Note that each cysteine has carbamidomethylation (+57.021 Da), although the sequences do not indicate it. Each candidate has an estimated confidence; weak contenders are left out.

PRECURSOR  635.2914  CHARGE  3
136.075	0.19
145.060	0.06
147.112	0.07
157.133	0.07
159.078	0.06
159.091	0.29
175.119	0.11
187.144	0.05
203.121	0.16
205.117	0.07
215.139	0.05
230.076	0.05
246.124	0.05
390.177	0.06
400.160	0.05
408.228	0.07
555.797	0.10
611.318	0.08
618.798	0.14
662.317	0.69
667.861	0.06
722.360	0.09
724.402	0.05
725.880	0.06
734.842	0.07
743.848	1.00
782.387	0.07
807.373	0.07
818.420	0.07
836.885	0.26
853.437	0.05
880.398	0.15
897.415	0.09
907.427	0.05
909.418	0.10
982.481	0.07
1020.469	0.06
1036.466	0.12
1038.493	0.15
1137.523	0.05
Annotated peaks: 175.119 is y1; 408.228 is y7++; 618.798 is y10++; 662.317 is y11++; 743.848 is y12++; 836.885 is y13++; 880.398 is y14++; 145.060 is b2; 734.842 is y12-H2O++; 400.160 is b4-H2O; 136.075 is immonium Y; 159.091 is immonium W
Peptide candidates:
1. SGSWYSYEEERLGQGR - 90%
Modifications: none; Calculated mass: 1902.8497 Da; Error: +1.4 ppm; Explained intensity: 60%; Backbone bonds with an ion: 7 of 15; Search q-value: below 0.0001; Species: Bacillus atrophaeus; Measured neutral mass: 1902.852 Da; Order taken from the database: S1-G2, Y7-E9, E10-G15

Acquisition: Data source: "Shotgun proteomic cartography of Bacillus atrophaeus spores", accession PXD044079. The sample material stems from Bacillus atrophaeus ATCC 9372. Recorded for this sample: strain: ATCC 9372; material: spores; extract: SDS-PAGE single band, trypsin digest. Proteolysis: trypsin. Source instrument: Q Exactive HF.